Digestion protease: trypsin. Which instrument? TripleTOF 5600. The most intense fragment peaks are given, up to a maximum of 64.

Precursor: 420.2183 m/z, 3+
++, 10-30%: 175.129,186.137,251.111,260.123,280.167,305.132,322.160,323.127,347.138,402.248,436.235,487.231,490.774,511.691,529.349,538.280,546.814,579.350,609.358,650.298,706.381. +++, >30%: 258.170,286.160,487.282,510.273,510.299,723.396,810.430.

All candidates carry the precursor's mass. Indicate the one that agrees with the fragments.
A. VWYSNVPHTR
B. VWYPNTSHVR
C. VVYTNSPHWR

A, which is VWYSNVPHTR.

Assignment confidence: 0.99
Marked peaks:
510.273 y(4)
609.358 y(5) +V
723.396 y(6) +N
810.430 y(7) +S
487.231 y(8) 2+ +Y
286.160 b(2) +VW
650.298 b(5) +YSN
706.381 y(6)-NH3
258.170 a(2)